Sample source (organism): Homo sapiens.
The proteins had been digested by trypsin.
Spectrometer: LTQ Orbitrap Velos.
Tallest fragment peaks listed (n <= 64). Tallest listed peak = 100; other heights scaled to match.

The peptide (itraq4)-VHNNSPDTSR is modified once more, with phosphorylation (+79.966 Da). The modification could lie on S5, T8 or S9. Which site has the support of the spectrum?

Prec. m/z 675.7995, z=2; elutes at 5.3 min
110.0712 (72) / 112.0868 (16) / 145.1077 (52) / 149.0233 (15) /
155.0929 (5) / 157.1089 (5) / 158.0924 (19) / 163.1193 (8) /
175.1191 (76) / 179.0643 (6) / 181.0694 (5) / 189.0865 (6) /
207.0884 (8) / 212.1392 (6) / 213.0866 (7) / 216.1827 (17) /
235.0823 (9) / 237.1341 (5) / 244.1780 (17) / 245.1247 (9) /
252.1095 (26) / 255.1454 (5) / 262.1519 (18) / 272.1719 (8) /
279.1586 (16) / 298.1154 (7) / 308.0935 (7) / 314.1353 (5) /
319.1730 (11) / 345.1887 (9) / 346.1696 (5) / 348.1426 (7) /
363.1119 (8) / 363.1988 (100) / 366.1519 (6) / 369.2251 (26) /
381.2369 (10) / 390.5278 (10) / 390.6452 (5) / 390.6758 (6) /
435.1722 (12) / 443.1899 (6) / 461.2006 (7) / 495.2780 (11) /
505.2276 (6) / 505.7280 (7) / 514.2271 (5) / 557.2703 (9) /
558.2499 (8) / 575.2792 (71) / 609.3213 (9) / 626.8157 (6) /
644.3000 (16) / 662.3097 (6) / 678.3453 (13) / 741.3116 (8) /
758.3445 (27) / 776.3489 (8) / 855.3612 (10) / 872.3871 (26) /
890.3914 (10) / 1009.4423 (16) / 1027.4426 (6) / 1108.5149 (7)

The site is S5, that is, (itraq4)-VHNNS(ph)PDTSR. The modification must be on S5, not on T8, to fit y3 at 363.1988 and y5 at 575.2792. Compatible with y2 at 262.1519, y3 at 363.1988 and y5 at 575.2792: S5. Not compatible: S9.

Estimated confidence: 99%
Annotation:
mz,ion
363.20,y3
175.12,y1
110.07,H immonium
575.28,y5
145.11,cleaved tag
758.34,y7-H3PO4
872.39,y8-H3PO4
252.11,int(HN)
158.09,y1-NH3
262.15,y2
244.18,b1
216.18,a1
1009.44,y9-H3PO4
644.30,y6-H3PO4
112.09,R-NH3 immonium
678.35,b5-H3PO4
495.28,b3
381.24,b2
855.36,b6-H2O
609.32,b4
245.12,y2-NH3
557.27,y5-H2O
345.19,y3-H2O
558.25,y5-NH3
461.20,y4-NH3
213.09,int(PD)
505.73,y9-H3PO4 2+ 13C
505.23,y9-H3PO4 2+
366.15,int(HNN)
189.09,int(TS)
626.82,prec-H3PO4 2+
314.14,int(PDT)
346.17,y3-NH3
157.11,y1-H2O